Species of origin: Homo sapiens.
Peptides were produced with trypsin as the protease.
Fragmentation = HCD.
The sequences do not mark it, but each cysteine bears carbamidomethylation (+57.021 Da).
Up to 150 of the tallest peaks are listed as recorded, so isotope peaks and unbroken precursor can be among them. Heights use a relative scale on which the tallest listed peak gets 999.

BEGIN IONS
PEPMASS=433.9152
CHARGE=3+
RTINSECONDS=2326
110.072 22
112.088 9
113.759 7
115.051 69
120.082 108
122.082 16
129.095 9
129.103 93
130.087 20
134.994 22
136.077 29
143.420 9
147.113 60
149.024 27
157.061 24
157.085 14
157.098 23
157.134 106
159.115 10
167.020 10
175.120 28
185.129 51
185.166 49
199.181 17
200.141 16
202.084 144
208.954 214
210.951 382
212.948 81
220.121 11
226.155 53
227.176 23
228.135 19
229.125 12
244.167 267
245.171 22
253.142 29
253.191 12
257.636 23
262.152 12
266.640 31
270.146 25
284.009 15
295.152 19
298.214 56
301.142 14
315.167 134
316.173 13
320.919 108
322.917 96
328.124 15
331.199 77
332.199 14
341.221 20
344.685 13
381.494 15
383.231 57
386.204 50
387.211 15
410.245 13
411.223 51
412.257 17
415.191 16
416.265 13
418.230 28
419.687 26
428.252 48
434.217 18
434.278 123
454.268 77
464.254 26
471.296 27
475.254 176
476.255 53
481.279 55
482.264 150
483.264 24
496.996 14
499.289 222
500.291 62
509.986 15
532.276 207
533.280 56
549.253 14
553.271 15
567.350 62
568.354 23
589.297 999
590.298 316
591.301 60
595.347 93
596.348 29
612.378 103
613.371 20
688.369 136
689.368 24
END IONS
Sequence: SNLLALVGGGSSPK
Confidence: 99%
Also possible: none
PTMs: none
Formula: C56H98N16O19
Precursor error: +3.3 ppm
Share of listed intensity explained: 68%
Bond coverage: 12 of 13
Source protein: WD repeat domain phosphoinositide-interacting protein 4 (WDR45, Q9Y484)
Species: Homo sapiens
Observed mass: 1298.724 Da
Order not fixed by the main ion series: S1-N2
Assigned peaks:
589.297 y7
590.298 y7+i
244.167 y2
499.289 b5
532.276 y6
475.254 y5
482.264 b5-NH3
202.084 b2
688.369 y8
315.167 b3
157.134 internal LA-CO
612.378 b6
595.347 b6-NH3
129.103 y1-H2O
331.199 y3
115.051 internal GG
500.291 b5+i
591.301 y7+2i
147.113 y1
533.280 y6+i
298.214 internal LLA
481.279 b5-H2O
226.155 y2-H2O
476.255 y5+i
185.129 internal LA
411.223 b4-NH3
428.252 b4
266.640 y6^2
596.348 b6-NH3+i
418.230 y4
471.296 a5
689.368 y8+i
483.264 b5-NH3+i
257.636 y6-H2O^2
227.176 internal LL
157.098 y3-H2O^2
245.171 y2+i
341.221 internal NLL
130.087 y1-NH3
228.135 internal NL
295.152 y7^2
199.181 internal LL-CO
412.257 internal NLLA
200.141 internal NL-CO
332.199 y3+i
316.173 b3+i
344.685 y8^2
410.245 b4-H2O
229.125 y5-H2O^2